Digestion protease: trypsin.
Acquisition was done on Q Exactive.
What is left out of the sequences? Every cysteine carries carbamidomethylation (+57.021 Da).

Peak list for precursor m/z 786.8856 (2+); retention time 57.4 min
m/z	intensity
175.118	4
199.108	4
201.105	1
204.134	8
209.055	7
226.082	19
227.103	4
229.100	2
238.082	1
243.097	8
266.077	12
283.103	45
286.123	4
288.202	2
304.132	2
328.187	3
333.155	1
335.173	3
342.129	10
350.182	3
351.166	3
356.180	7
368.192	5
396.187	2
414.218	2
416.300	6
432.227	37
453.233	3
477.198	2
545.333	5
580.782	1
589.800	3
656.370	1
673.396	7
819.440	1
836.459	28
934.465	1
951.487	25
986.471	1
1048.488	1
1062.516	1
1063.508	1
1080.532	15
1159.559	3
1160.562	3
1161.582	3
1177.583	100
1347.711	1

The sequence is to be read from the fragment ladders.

Precursor m/z 786.8856 at 2+ works out to 1571.757 Da neutral mass.

y ions read from the C-terminal end; the starting point is water plus a proton (19.018):
y1 175.118: +156.100 = R
y2 288.202: +113.084 = L/I
y3 416.300: +128.098 = K
y5 673.396: +257.096 = a gap that fits C(+57.02) + P, or E + Q (order open)
y6 836.459: +163.063 = Y
y7 951.487: +115.028 = D
y8 1080.532: +129.045 = E
y9 1177.583: +97.051 = P
Last y -> MH+ (whole peptide): 395.18 = an unassigned stretch

Stepping through the b ions from the N-terminus, beginning from a proton (1.007):
b 226.082: +225.075 = an unassigned stretch
b 283.103: +57.021 = G
b 396.187: +113.084 = L/I

Sequence with mass gaps: [225.075 Da]GLPEDY[257.096 Da]KLR. Each L may be isoleucine.

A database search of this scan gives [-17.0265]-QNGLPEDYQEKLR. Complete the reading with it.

The gap of 225.075 is [-17.0265]-QN, calculated 225.075.
The gap of 257.096 is QE, calculated 257.101.
The whole peptide comes to 1571.758 Da, against 1571.757 measured.

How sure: 99%
Fragment assignments: 175.118 = y1+ +R, 288.202 = y2+ +L, 416.300 = y3+ +K, 673.396 = y5+ +QE, 836.459 = y6+ +Y, 951.487 = y7+ +D, 1080.532 = y8+ +E, 1177.583 = y9+ +P, 226.082 = b2+ +[-17.0265]-QN, 283.103 = b3+ +G, 396.187 = b4+ +L, 656.370 = y5-NH3+, 819.440 = y6-NH3+, 934.465 = y7-NH3+, 1062.516 = y8-H2O+, 1063.508 = y8-NH3+, 1160.562 = y9-NH3+, 580.782 = y9-NH3++, 209.055 = b2-NH3+, 266.077 = b3-NH3+, 368.192 = a4+, 199.108 = int. PE-CO, 227.103 = int. PE, 342.129 = int. PED